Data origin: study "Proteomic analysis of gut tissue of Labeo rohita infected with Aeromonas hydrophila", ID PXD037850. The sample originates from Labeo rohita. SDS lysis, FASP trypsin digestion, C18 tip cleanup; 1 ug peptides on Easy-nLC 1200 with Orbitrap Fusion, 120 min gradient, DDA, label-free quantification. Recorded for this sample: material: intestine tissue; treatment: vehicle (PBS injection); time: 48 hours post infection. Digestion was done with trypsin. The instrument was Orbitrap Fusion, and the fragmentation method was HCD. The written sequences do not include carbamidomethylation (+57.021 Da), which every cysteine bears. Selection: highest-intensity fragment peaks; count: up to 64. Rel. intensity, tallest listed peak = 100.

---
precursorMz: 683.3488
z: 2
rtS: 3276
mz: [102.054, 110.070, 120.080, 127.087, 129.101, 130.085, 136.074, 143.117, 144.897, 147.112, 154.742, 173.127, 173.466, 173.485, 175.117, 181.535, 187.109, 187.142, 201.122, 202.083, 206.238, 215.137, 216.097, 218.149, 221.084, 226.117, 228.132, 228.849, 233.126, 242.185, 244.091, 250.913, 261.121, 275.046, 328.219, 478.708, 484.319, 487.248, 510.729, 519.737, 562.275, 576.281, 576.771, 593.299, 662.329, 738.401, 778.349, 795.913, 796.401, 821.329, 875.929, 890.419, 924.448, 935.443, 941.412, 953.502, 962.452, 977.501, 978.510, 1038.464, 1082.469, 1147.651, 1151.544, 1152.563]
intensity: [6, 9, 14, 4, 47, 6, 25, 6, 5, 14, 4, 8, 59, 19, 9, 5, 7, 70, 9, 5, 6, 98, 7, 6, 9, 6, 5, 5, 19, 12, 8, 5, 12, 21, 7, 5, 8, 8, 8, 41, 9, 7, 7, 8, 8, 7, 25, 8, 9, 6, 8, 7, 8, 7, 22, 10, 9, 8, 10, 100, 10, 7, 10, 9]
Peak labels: y1 at 147.11, y2 at 218.15, y5 at 562.28, y7 at 778.35, y8 at 941.41, y9 at 1038.46, y9^2+ at 519.74, y10 at 1151.54, y10^2+ at 576.28, b2 at 215.14, b3 at 328.22, y1-18 at 129.10, y1-17 at 130.09, y2-17 at 201.12, y9-18^2+ at 510.73, a2 at 187.14, TN internal at 216.10, PY-28 internal at 233.13, NE internal at 244.09, PY internal at 261.12, imm. E at 102.05, imm. Y at 136.07
Leading candidate: TLLPYTDTNEAK
Probability correct: 99%
PTMs: none
Calculated monoisotopic mass: 1364.6824 Da
Precursor mass error: +0.5 ppm
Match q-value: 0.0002